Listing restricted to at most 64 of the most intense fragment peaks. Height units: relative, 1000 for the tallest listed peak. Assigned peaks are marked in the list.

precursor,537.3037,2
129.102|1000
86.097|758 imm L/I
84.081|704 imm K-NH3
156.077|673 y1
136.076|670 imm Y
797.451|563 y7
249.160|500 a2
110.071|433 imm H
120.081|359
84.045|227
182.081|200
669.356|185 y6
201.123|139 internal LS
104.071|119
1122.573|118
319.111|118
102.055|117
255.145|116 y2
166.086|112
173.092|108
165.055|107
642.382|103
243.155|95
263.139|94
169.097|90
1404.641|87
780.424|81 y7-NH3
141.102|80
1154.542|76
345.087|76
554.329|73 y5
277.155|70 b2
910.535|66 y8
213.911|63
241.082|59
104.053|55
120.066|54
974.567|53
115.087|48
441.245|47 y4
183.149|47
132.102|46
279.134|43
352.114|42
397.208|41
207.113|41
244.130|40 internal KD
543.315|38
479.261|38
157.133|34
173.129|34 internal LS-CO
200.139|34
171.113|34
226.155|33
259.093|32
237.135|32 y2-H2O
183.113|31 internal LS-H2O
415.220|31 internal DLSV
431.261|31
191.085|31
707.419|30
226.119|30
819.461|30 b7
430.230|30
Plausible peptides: {"YIKDLSVVH": 0.99}
Mods: none; Cleavages seen: 7 of 8; Protein match: CTD nuclear envelope phosphatase 1 (CTDNEP1, O95476); Measured neutral mass: 1072.593 Da; Order taken from the database: S6-V7

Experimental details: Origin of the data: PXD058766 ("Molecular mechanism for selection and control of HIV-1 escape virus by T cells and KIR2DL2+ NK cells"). The study's record names Homo sapiens and Human immunodeficiency virus 1. The workflow contained no protease digestion step. For these measurements the instrument was Q Exactive HF.